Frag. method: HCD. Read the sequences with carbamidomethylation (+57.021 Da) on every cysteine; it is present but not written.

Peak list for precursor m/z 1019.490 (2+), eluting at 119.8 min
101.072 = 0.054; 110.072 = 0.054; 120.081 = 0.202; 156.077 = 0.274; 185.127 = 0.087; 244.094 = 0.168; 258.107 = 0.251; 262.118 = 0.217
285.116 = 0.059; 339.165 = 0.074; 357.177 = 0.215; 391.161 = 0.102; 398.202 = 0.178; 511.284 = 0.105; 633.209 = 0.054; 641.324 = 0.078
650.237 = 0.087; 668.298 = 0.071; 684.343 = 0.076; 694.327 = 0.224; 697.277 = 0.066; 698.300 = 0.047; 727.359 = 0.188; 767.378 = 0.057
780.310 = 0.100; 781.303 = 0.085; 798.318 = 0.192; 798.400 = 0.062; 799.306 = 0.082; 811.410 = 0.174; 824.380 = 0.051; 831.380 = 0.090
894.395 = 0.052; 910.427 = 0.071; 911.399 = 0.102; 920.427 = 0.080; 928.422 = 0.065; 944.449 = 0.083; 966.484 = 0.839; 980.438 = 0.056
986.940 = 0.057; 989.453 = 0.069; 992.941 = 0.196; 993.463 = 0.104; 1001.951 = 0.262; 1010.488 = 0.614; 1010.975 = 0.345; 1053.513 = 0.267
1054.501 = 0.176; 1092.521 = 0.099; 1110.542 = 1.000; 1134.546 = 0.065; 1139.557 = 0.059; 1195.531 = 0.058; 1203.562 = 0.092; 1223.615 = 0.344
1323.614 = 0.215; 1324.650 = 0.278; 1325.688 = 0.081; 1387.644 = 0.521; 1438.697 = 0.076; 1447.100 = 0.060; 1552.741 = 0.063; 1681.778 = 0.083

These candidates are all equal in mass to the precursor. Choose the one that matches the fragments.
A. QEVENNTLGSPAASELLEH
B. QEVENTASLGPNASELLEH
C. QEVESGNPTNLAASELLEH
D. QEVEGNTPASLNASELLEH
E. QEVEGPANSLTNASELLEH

Answer: A
Series b and y, matched ions: 17 for A, 11 for B, 10 for C, 10 for D and 10 for E.

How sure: 0.99
Peak identities: y1 156.077, y2 285.116, y3 398.202, y4 511.284, y6 727.359, y7 798.400, y9 966.484, y10 1053.513, y11 1110.542, y12 1223.615, y13 1324.650, y14 1438.697, y15 1552.741, y16 1681.778, b2 258.107, b3 357.177, b8 928.422, y11-H2O 1092.521, b3-H2O 339.165, b6-NH3 697.277, b7-NH3 798.318, b8-H2O 910.427, b8-NH3 911.399, b10-H2O 1054.501, a1 101.072, parent-H2O²⁺ 1010.488, parent-NH3²⁺ 1010.975, int. EN 244.094, imm H 110.072